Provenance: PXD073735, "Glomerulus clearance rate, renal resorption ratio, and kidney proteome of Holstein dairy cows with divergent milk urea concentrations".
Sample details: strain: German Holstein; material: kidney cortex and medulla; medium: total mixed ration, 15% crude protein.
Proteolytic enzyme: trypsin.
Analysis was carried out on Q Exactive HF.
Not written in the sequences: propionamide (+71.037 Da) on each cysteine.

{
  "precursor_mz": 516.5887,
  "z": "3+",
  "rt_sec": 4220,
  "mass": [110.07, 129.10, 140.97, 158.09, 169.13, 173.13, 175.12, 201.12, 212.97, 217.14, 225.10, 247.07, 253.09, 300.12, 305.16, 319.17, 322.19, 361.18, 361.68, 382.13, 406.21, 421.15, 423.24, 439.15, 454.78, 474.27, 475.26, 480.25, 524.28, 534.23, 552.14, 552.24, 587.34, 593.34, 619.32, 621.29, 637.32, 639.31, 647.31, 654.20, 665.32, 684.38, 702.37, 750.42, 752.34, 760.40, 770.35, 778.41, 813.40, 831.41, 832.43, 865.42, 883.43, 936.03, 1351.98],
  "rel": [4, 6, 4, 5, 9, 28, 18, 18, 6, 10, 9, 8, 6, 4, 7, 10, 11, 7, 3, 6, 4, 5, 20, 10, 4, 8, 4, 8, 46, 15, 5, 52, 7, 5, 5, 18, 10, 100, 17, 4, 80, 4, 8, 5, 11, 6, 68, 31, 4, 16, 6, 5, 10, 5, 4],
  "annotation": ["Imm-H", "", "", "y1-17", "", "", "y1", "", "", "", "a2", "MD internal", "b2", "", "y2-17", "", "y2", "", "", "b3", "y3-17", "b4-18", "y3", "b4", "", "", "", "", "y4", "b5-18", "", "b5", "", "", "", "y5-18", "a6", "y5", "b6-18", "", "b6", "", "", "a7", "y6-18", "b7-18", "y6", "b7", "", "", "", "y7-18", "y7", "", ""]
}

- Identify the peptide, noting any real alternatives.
  N(+0.98)HEGLLLMDTTFR
ID confidence: very strong, 99%
Runners-up: none

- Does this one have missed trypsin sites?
  Zero missed sites.

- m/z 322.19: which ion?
  What appears at m/z 322.19 is y2, namely the last 2 residues (FR), charge 1+.

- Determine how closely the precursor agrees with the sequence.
  -0.5 ppm, based on a calculated m/z of 516.5889.